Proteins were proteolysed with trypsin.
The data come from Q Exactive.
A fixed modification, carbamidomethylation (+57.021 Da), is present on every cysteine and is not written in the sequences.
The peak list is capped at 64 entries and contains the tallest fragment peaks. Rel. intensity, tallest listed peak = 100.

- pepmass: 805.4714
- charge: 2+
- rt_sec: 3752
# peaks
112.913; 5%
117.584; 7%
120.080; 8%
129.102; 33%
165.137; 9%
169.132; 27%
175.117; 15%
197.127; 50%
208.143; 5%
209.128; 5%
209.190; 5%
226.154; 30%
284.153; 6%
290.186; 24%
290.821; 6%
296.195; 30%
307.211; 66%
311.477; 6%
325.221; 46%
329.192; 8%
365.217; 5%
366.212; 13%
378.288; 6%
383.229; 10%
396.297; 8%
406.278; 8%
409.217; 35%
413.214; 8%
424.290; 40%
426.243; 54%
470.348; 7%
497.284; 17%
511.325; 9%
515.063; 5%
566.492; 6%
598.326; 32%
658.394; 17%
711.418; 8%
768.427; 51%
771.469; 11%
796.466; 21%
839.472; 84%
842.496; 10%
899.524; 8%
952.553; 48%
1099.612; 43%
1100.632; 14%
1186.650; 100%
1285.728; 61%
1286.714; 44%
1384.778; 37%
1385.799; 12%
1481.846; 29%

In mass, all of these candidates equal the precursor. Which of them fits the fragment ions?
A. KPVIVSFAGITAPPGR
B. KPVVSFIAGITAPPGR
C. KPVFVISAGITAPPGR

The answer is B. Series b and y, matched ions: 15 for A, 21 for B and 15 for C.

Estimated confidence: high
Peak identities:
120.080,imm. F
169.132,internal-PV-CO
175.117,y1
197.127,internal-PV
208.143,b2-H2O
209.128,b2-NH3
226.154,b2
296.195,internal-PVV
307.211,b3-H2O
325.221,b3
329.192,y3
383.229,internal-PVVS
396.297,a4
406.278,b4-H2O
409.217,y4-NH3
424.290,b4
426.243,y4
497.284,y5
511.325,b5
598.326,y6
658.394,b6
711.418,y7
768.427,y8
771.469,b7
796.466,p-H2O^2
839.472,y9
899.524,b9
952.553,y10
1099.612,y11
1186.650,y12
1285.728,y13
1384.778,y14
1481.846,y15